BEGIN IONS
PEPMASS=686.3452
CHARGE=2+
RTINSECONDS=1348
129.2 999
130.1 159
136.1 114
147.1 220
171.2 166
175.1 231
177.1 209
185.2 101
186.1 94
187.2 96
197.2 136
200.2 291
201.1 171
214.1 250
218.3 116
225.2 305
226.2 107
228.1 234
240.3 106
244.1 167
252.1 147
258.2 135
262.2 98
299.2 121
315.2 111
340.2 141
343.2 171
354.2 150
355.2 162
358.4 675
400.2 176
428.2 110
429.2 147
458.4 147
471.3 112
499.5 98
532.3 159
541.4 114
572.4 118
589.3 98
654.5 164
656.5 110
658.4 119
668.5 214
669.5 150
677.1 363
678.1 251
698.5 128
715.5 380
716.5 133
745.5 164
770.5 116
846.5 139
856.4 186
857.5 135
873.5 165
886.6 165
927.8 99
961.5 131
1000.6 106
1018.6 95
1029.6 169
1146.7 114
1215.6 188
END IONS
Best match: [Carbamidomethyl]-VGEGVQNVNVGDK (0.85)
PTMs: carbamidomethylation on the N-terminus | Molecular formula: C56H94N18O22 | Protein match: Enoyl reductase (ER) domain-containing protein (A0A913XCW5) | Protein positions: 101-113 | Residues whose order the peaks leave open: N7-V8, N9-G11
Peaks accounted for: a1 at 129.2, y1 at 147.1, b2 at 214.1, y2-H2O at 244.1, y2 at 262.2, a3 at 315.2, b3 at 343.2, b4 at 400.2, a5 at 471.3, y5 at 532.3, precursor-H2O²⁺ at 677.1, y7 at 745.5, y8-NH3 at 856.4, y8 at 873.5, y10 at 1029.6, y12 at 1215.6

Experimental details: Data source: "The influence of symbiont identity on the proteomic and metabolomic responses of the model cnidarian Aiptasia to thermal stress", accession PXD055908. This sample is of Exaiptasia diaphana origin. Protein cleavage by trypsin. Note that the data were acquired on Orbitrap Fusion Lumos with HCD fragmentation. Fragment masses are of low resolution, good to about 0.5 m/z.